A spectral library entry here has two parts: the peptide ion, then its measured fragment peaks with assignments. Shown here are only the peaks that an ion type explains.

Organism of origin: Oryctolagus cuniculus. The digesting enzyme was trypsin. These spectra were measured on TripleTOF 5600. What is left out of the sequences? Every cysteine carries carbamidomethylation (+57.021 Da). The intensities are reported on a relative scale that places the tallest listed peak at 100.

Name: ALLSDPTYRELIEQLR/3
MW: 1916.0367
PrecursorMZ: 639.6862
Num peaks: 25
136.076 5 Y immonium
157.134 26 a(2)
171.115 4 int. PT-CO
175.120 11 y(1)
185.128 13 b(2)
199.108 5 int. PT
201.122 4 int. LS
243.135 4 int. EL
416.264 14 y(3)
518.272 4 int. PTYR
545.304 8 y(4)
647.320 6 int. PTYRE
658.386 11 y(5)
700.395 7 y(11)-H2O^2
760.397 7 int. PTYREL
771.462 11 y(6)
882.493 6 y(7)-H2O
900.511 11 y(7)
1039.575 6 y(8)-NH3
1202.649 8 y(9)-NH3
1400.762 7 y(11)-NH3
1417.783 100 y(11)
1532.811 6 y(12)
1619.849 18 y(13)
1732.926 26 y(14)
ID confidence: 0.99

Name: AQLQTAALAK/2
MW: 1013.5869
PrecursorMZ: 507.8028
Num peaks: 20
129.101 22 y(1)-H2O
130.088 11 y(1)-NH3
147.110 20 y(1)
183.075 48 b(2)-NH3
200.102 100 b(2)
218.151 39 y(2)
230.116 18 int. QT
242.149 31 int. QL
256.165 11 int. AAL
313.184 25 b(3)
331.237 25 y(3)
343.198 13 y(7)-NH3^2
402.272 31 y(4)
463.274 18 y(9)-H2O^2
473.316 29 y(5)
556.340 18 y(6)-H2O
574.358 77 y(6)
685.390 37 y(7)-NH3
702.423 89 y(7)
926.547 18 y(9)-NH3
ID confidence: 0.99

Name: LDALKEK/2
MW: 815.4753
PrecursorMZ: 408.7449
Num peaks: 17
129.102 61 y(1)-H2O
130.087 7 y(1)-NH3
187.073 9 int. DA
201.122 16 a(2)
229.118 32 b(2)
242.187 16 int. LK
258.147 29 y(2)-H2O
276.156 10 y(2)
300.150 15 b(3)
352.206 9 y(6)^2
371.226 10 int. LKE
386.237 7 y(3)-H2O
404.250 36 y(3)
517.332 24 y(4)
570.369 10 y(5)-H2O
588.366 57 y(5)
703.394 100 y(6)
ID confidence: 0.99

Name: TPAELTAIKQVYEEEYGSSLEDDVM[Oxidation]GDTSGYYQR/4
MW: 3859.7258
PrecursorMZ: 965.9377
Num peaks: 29
136.075 51 Y immonium
171.115 16 a(2)
175.120 24 y(1)
199.106 25 b(2)
221.093 17 int. YG
252.133 15 b(3)-H2O
270.144 30 b(3)
298.141 60 int. PAE
303.181 18 y(2)
371.191 17 a(4)
399.187 51 b(4)
466.240 37 y(3)
494.262 28 b(5)-H2O
512.275 26 b(5)
595.308 17 b(6)-H2O
613.314 16 b(6)
629.313 15 y(4)
666.340 27 b(7)-H2O
684.362 30 b(7)
686.328 35 y(5)
755.348 90 y(6)-H2O
773.366 38 y(6)
797.435 22 b(8)
874.407 100 y(7)
989.412 15 y(18)-H2O^2
1046.455 90 y(9)
1129.494 56 y(10)-CH4SO
1152.661 15 b(11)
1193.479 21 y(10)
ID confidence: 0.99